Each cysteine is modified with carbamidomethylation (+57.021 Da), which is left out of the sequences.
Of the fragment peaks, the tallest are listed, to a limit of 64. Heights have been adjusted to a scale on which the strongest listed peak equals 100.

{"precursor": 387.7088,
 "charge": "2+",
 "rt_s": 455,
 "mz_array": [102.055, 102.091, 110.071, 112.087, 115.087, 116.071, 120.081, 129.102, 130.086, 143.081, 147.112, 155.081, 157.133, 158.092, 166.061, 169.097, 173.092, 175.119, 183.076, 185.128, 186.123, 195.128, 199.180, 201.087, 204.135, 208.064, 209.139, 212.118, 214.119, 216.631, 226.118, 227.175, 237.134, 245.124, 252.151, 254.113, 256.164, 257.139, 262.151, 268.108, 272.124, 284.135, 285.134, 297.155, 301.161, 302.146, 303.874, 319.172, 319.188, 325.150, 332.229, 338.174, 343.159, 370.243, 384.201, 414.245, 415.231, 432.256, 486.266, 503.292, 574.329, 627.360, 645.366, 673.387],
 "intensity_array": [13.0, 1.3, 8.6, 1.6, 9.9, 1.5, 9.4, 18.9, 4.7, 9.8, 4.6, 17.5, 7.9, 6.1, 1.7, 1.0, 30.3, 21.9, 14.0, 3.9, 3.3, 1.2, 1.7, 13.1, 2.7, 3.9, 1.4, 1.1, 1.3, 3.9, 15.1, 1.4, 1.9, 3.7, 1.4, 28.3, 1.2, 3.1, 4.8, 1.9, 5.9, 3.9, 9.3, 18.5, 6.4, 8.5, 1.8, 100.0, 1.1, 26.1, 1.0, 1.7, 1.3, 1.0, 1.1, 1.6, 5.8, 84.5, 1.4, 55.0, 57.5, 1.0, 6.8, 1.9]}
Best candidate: EAAALGSR
Confidence: 99%
PTMs: none | Monoisotopic mass: 773.4032 Da | Intensity explained: 78% | Backbone bonds with an ion: 7 of 7 | Source protein: V-type proton ATPase subunit G 1 (ATP6V1G1, O75348) | Position in protein: 59-66 | Protein's organism: Homo sapiens | Measured neutral mass: 773.403 Da | Order not shown by the fragments: none
Peak assignments: 175.119 = y1 +R, 262.151 = y2 +S, 319.172 = y3 +G, 432.256 = y4 +L, 216.631 = y4(2+), 503.292 = y5 +A, 252.151 = y5(2+), 574.329 = y6 +A, 645.366 = y7 +A, 201.087 = b2 +EA, 272.124 = b3 +A, 343.159 = b4 +A, 158.092 = y1-NH3, 245.124 = y2-NH3, 301.161 = y3-H2O, 302.146 = y3-NH3, 414.245 = y4-H2O, 415.231 = y4-NH3, 486.266 = y5-NH3, 627.360 = y7-H2O, 183.076 = b2-H2O, 254.113 = b3-H2O, 325.150 = b4-H2O, 102.055 = a1, 173.092 = a2, 115.087 = internal AA-CO, 143.081 = internal AA, 157.133 = internal AL-CO, 185.128 = internal AL, 214.119 = internal AAA, 256.164 = internal AAL, 112.087 = imm(R-NH3)

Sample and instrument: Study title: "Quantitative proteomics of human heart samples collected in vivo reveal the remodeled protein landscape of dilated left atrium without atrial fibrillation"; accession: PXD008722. The material is from Homo sapiens. Experimental condition: material: right atrium biopsy; clinical group: mitral valve regurgitation; fraction: 8. Enzyme used for proteolysis: trypsin. Instrument and fragmentation method: Q Exactive, HCD.